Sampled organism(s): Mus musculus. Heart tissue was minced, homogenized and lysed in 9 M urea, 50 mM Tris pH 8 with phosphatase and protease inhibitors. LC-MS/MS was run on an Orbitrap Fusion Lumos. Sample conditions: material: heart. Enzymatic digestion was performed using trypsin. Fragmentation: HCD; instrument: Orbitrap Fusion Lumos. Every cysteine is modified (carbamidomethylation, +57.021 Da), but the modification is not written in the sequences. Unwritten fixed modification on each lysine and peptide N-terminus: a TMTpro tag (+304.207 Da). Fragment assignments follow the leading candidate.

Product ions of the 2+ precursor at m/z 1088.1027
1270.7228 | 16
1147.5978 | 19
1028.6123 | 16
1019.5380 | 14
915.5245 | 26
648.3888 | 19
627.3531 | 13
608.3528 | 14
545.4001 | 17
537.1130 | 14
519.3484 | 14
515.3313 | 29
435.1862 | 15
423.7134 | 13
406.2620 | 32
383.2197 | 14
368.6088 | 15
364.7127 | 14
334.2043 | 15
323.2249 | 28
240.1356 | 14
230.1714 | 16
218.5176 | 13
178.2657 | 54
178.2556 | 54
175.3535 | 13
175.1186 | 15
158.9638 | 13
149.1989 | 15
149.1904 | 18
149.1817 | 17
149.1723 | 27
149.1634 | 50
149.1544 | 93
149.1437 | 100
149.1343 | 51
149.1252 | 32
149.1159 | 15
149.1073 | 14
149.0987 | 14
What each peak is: 175.12 [y1 +R]; 515.33 [y5]; 915.52 [y9]; 1028.61 [y10 +L]; 1270.72 [y12 +NQ]; 406.26 [b1 +T]; 519.35 [b2 +L]; 648.39 [b3 +E]; 1019.54 [b6 +EQN]; 1147.60 [b7 +Q]; 627.35 [y6-NH3]
Assignment: TLEEQNQLLSAELGGLR
Probability: 99%
Alternative assignments: none found
PTMs: only the fixed ones; Molecular formula: C87[13C]7H160N24[15N]2O32; Calculated mass: 2174.1868 Da; Precursor error: +1.9 ppm; Explained intensity: 22%; Cleavages seen: 9 of 16; Protein: Nestin (Nes, Q6P5H2); Protein's organism: Mus musculus; Precursor neutral mass: 2174.191 Da; Residues the ladder does not order: E4-Q5, L9-E12, L13-L16